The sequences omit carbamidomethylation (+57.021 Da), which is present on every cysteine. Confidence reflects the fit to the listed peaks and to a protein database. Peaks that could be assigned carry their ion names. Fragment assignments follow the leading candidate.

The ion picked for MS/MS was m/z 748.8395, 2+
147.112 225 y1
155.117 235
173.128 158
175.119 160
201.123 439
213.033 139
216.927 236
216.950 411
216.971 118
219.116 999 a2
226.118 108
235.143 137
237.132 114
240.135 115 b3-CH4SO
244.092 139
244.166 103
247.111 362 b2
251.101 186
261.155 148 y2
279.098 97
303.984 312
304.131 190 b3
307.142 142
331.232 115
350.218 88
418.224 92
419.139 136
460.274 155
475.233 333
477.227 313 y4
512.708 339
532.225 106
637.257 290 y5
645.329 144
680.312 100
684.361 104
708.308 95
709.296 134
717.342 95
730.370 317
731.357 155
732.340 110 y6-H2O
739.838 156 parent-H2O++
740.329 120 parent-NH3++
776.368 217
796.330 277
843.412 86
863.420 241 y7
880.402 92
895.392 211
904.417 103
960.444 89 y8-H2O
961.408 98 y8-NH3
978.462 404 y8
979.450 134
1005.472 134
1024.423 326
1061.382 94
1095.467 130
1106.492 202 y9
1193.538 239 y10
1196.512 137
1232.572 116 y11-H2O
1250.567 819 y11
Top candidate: M[+15.9949]VGSQDILCSENK
Assignment confidence: near certain
Molecular formula: C59H101N17O24S2 | Calculated monoisotopic mass: 1495.6647 Da | Bond coverage: 9 of 12 | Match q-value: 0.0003 | Source protein: Sushi domain-containing protein (G3N0S9) | Residues: 118-130 | Precursor neutral mass: 1495.664 Da | Stretches of unproven order: M1-V2, S10-E11

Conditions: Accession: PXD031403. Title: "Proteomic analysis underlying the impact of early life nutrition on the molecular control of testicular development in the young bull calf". Taxon: Bos taurus. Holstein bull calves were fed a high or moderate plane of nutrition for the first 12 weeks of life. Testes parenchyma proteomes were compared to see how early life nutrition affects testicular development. Recorded for this sample: material: testes parenchyma. Enzymatic digestion was performed using trypsin. Instrument: Q Exactive, HCD.